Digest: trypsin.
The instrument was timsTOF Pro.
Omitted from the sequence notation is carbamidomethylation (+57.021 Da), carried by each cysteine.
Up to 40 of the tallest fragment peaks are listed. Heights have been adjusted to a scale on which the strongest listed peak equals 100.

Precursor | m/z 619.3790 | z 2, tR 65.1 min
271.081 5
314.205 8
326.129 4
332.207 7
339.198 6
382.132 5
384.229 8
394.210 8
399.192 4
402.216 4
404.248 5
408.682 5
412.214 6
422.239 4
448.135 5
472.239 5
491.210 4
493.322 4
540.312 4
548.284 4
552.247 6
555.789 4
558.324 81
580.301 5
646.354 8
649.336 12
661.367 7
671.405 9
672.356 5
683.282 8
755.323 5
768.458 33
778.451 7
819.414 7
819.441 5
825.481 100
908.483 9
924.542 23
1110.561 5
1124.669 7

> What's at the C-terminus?
Lysine [K].

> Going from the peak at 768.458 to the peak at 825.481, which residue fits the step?
Measured gap 57.023 versus residue mass 57.021: a match to glycine (G).

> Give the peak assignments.
404.248 y4, 558.324 y6 +PG, 671.405 y7 +L, 768.458 y8 +P, 825.481 y9 +G, 924.542 y10 +V, 1124.669 y12 +SL, 314.205 b3 +LSL, 540.312 y6-H2O, 412.214 PGASV internal

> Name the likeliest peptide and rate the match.
LSLVGPLPGASVK (99%)